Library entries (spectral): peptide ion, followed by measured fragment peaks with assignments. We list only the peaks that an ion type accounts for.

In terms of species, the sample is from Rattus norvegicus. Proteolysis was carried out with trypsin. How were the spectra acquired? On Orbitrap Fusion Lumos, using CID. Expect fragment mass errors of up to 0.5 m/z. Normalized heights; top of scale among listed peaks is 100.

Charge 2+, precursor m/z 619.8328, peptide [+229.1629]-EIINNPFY
{359.2, 3} [b1+]
{426.2, 58} [y3+]
{472.3, 5} [b2+]
{540.2, 11} [y4+]
{585.3, 14} [b3+]
{611.1, 97} [p-H2O++]
{654.2, 12} [y5+]
{699.4, 13} [b4+]
{767.3, 4} [y6+]
{796.4, 2} [b5-NH3+]
{813.4, 100} [b5+]
{814.5, 4} [b5+ isotope]
{863.4, 3} [y7-NH3+]
{880.5, 7} [y7+]
{1057.6, 9} [b7+]
{1058.5, 4} [b7+ isotope]
Reliability: 99%